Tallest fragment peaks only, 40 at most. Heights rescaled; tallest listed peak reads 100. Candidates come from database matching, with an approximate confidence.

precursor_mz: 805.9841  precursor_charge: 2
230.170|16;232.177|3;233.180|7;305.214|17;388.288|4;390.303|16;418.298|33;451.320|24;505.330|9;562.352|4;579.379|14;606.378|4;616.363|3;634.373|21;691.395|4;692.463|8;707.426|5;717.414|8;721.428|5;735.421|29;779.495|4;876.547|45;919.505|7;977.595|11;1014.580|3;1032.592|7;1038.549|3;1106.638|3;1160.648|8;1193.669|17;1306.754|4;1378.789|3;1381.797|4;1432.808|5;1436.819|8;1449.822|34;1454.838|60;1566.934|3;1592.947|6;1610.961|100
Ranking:
1. [TMTpro]-ISETPSLQK[TMTpro], probability 99%
Mods: a TMTpro tag on the N-terminus and a TMTpro tag on K9
Share of listed intensity explained: 70%
Protein match: ATP synthase subunit s, mitochondrial (ATP5S, A0A9F3VZ85)
Species: Python bivittatus
Peak identities: 451.320 is y1, 579.379 is y2, 692.463 is y3, 779.495 is y4, 876.547 is y5, 977.595 is y6, 1106.638 is y7, 1193.669 is y8, 418.298 is b1, 505.330 is b2, 634.373 is b3, 735.421 is b4, 919.505 is b6, 1032.592 is b7, 1160.648 is b8, 562.352 is y2-NH3, 616.363 is b3-H2O, 717.414 is b4-H2O, 1014.580 is b7-H2O, 390.303 is a1, 606.378 is a3, 707.426 is a4, 1610.961 is parent, 305.214 is whole tag

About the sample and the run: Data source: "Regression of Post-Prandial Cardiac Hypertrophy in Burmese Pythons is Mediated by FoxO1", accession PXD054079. Species sampled: Python bivittatus. Protein digestion was performed with trypsin. Acquisition instrument: Q Exactive HF-X. Fragment m/z values are singly charged equivalents where a charge could be assigned, and as recorded otherwise.